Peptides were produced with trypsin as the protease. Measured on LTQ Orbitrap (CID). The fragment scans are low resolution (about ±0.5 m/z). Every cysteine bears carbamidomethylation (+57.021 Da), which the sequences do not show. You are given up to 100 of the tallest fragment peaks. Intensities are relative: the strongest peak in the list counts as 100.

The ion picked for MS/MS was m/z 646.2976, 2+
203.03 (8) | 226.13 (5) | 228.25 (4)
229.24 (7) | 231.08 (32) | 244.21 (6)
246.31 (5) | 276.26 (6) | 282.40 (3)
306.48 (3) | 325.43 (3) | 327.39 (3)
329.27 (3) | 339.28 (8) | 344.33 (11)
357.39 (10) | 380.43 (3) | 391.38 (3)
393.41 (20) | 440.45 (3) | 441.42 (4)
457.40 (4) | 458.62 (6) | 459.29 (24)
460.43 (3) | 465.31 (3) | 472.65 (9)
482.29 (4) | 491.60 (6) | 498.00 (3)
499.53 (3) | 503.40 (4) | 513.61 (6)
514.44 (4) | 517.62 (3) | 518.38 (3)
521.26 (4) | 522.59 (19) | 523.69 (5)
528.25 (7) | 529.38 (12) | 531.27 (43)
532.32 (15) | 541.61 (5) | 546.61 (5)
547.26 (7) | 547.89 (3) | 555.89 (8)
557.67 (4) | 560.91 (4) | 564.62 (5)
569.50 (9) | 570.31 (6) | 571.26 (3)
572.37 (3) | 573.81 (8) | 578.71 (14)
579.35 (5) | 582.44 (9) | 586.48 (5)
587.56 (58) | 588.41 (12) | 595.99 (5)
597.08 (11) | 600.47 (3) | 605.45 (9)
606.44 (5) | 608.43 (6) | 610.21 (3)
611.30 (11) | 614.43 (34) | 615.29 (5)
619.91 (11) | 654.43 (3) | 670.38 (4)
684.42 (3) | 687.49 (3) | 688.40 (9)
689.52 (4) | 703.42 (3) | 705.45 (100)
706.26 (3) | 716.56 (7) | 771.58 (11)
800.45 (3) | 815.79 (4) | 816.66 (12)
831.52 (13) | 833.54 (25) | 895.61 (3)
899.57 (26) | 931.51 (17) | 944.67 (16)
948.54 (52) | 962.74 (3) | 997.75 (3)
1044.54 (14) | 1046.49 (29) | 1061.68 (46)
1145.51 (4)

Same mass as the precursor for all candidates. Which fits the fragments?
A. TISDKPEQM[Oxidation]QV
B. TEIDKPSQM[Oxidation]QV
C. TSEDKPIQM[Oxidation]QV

B, that is, TEIDKPSQM[Oxidation]QV.

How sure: very high
Ion assignments: 228.25 is y2-H2O, 229.24 is y2-NH3, 231.08 is b2, 246.31 is y2, 344.33 is b3, 393.41 is y3, 459.29 is b4, 460.43 is b4 13C, 503.40 is y4-H2O, 521.26 is y4, 522.59 is y9-H2O++, 531.27 is y9++, 587.56 is b5, 588.41 is b5 13C, 608.43 is y5, 684.42 is b6, 687.49 is y6-H2O, 688.40 is y6-NH3, 689.52 is y6-NH3 13C, 705.45 is y6, 706.26 is y6 13C, 771.58 is b7, 833.54 is y7, 899.57 is b8, 931.51 is y8-NH3, 948.54 is y8, 1044.54 is y9-NH3, 1046.49 is b9, 1061.68 is y9